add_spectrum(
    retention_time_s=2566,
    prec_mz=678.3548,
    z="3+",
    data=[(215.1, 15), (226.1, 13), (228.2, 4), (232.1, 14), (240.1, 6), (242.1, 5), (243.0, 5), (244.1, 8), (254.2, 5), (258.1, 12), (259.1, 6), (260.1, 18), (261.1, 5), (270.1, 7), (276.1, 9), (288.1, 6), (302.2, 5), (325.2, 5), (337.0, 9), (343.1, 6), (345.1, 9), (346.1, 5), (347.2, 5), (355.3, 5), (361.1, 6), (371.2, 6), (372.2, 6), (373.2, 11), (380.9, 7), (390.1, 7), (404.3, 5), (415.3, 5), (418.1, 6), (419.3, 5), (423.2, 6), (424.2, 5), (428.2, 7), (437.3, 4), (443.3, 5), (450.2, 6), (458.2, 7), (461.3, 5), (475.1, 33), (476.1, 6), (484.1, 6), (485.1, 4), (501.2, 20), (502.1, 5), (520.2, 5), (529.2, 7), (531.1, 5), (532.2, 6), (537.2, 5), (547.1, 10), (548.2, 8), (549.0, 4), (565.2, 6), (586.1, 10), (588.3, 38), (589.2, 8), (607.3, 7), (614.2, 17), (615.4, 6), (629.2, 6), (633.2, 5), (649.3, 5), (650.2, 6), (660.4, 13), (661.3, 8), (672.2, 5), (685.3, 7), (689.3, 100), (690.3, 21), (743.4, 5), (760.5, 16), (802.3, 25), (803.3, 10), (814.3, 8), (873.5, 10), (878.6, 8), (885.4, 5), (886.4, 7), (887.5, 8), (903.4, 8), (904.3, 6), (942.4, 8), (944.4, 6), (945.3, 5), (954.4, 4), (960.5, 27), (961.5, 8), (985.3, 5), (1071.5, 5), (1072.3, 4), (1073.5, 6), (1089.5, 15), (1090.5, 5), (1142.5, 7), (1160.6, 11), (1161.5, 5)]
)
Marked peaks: y2-17 (215.1); y2 (232.1); b2-18 (242.1); b2 (260.1); y3-18 (343.1); y6(2+) (345.1); y3 (361.1); y4-17 (458.2); y4 (475.1); y4 iso1 (476.1); y5 (588.3); y5 iso1 (589.2); b6-18 (614.2); y6 (689.3); y6 iso1 (690.3); y7 (802.3); y7 iso1 (803.3); b8 (873.5); y8-18 (885.4); y8-17 (886.4); y17(2+) (887.5); y8 (903.4); y8 iso1 (904.3); b9 (944.4); y9 (960.5); y9 iso1 (961.5); b10 (1073.5); y10 (1089.5); y10 iso1 (1090.5); y11 (1160.6); y11 iso1 (1161.5)
Leading candidate: MKPGAFQIAEGTITINEGR
Estimated probability: 0.99
Monoisotopic mass: 2032.0412 Da | Share of listed intensity explained: 50% | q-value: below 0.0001 | Source protein: Urease subunit beta (ureB, P71035) | Taxon: Bacillus subtilis | Observed mass: 2032.043 Da

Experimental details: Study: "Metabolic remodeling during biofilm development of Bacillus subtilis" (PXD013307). The sample is from Bacillus subtilis subsp. subtilis NCIB 3610 = ATCC 6051 = DSM 10. The sample: strain: NCIB 3610; material: pellicle biofilm cells; time: 28 h. Proteolytic enzyme: trypsin. Peptides were fragmented with HCD. Low-resolution MS/MS; allow 0.5 m/z on fragment masses.